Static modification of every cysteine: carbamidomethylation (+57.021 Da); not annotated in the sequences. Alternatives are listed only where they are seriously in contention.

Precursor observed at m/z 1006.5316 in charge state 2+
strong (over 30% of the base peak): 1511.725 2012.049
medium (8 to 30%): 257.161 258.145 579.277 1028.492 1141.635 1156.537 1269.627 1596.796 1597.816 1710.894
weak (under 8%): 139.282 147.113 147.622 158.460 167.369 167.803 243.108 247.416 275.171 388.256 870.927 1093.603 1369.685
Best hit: AELDREWQQIQNIIQK
Chance of being right: 90%
Alternatives: nothing close
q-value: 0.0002
Fragment annotation: y1 at 147.113; y2-H2O at 257.161; y2-NH3 at 258.145; y2 at 275.171; y3 at 388.256; b9 at 1156.537; b10 at 1269.627; b12 at 1511.725; prec at 2012.049

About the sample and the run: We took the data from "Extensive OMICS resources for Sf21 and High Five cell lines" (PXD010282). Species listed for the study: Spodoptera frugiperda and Trichoplusia ni. Recorded for this sample: strain: High Five; material: cells; extract: tryptic peptides, high pH reversed-phase prefractionated; method: MaxQuant Andromeda peak list, HCD FTMS. Protease used: trypsin. Fragment m/z values are singly charged equivalents where a charge could be assigned, and as recorded otherwise.